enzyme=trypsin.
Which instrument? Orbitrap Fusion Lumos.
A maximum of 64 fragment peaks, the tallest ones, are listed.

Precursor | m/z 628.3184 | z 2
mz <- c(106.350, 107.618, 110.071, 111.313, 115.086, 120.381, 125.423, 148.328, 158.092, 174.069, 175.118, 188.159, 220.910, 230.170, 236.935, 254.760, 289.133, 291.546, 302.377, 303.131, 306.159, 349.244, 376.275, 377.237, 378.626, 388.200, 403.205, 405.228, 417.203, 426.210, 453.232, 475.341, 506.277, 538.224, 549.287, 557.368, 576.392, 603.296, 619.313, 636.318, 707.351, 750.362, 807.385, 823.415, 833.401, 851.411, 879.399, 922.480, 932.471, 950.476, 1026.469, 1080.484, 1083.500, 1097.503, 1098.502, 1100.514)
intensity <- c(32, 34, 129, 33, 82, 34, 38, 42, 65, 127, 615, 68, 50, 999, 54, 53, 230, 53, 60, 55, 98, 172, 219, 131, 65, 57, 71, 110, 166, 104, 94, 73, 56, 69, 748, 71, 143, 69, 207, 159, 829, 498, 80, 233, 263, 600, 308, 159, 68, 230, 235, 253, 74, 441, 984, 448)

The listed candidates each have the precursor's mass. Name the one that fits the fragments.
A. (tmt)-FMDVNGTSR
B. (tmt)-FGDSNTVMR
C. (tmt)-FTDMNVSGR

(tmt)-FGDSNTVMR, candidate B.

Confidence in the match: 99%
Assigned peaks: y1 175.12; y2 306.16; y3 405.23; y4 506.28; y6 707.35; y8 879.40; b1 377.24; b3 549.29; b4 636.32; b5 750.36; b6 851.41; b7 950.48; y1-NH3 158.09; y2-NH3 289.13; y3-NH3 388.20; y5-NH3 603.30; b6-H2O 833.40; b7-H2O 932.47; a1 349.24; a6 823.42; a7 922.48; parent-H2O 2+ 619.31; internal-SNT 303.13; cleaved tag 230.17